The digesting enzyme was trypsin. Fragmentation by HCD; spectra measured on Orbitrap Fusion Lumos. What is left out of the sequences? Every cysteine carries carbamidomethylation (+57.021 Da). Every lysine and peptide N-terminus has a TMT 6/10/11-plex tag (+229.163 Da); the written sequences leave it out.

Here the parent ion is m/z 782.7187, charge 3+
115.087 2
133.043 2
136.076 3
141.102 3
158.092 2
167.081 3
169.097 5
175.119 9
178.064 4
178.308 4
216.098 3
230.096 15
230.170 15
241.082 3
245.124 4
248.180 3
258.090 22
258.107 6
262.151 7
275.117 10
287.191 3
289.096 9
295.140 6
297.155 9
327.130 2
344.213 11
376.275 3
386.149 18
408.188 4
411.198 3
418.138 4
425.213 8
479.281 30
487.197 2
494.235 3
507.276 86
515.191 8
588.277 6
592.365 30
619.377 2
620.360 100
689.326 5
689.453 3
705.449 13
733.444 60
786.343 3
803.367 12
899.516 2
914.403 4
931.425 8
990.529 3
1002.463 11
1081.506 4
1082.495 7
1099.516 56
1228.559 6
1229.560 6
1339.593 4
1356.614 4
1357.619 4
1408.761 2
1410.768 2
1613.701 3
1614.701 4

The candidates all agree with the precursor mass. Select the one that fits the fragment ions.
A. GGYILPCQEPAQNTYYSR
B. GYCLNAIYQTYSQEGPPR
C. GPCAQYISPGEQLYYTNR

Answer: A
Count the b and y ions that match: 18 for A, 2 for B and 2 for C.

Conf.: secure, 99%
Fragment matches:
ion	m/z
b4	620.360
b3	507.276
b5	733.444
y9	1099.516
a4	592.365
a3	479.281
internal PC	258.090
internal PCQ	386.149
whole tag	230.170
internal PC-28	230.096
a5	705.449
y6	803.367
y8	1002.463
b2	344.213
y1	175.119
internal CQ	289.096
internal PAQ	297.155
y7	931.425
internal PCQE	515.191
y3	425.213
y9-17	1082.495
y2	262.151
internal QE	258.107
y10 isotope	1229.560
y10	1228.559
y4	588.277
y5	689.326
internal PA	169.097
internal CQE	418.138
y7-17	914.403
y11-17	1339.593
y13 isotope	1614.701
y2-17	245.124
y11 isotope	1357.619
y9-18	1081.506
y11	1356.614
y3-17	408.188
Imm-Y	136.076
b7	990.529
internal PA-28	141.102
internal PAQN	411.198
y6-17	786.343
internal NT	216.098
y13	1613.701
b1	287.191
Imm-C(cam)	133.043
y1-17	158.092